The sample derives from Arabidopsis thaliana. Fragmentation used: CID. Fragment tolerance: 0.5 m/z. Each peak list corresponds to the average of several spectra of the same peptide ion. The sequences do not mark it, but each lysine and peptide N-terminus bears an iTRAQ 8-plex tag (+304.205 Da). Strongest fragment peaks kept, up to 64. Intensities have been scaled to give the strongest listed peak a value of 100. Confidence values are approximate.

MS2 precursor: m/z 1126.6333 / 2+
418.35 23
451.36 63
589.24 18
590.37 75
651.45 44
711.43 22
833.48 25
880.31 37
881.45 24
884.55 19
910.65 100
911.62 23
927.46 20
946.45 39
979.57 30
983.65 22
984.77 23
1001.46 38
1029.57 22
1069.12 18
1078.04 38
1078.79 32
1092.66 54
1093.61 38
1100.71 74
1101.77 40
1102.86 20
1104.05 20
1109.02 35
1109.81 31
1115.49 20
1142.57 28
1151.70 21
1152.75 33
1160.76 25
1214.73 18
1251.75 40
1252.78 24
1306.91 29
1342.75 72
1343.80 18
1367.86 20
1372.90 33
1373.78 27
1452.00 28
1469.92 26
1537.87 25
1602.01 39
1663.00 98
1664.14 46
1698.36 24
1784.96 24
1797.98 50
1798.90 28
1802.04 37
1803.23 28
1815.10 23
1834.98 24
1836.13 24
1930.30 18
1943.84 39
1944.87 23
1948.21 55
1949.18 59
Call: IGN[Deamidated]NEITILVNDAEK, probability 0.85; alternatively IGNN[Deamidated]EITILVNDAEK, probability 0.15
Mods: deamidation on N3; Theoretical neutral mass: 2251.2521 Da; Protein: ATP synthase epsilon chain, chloroplastic (atpE, P09468); Location: 69-83; Protein's organism: Arabidopsis thaliana
Peaks accounted for for the first candidate:
418.35,b1
451.36,y1
590.37,b3
651.45,y3
833.48,b5
946.45,b6
979.57,y6
1029.57,b7-H2O
1092.66,y7
1093.61,y7 isotope
1160.76,b8
1306.91,y9
1372.90,b10
1373.78,b10 isotope
1469.92,b11-NH3
1602.01,b12
1663.00,y12
1664.14,y12 isotope
1784.96,b14-NH3
1802.04,b14
1803.23,b14 isotope
1834.98,y14
1836.13,y14 isotope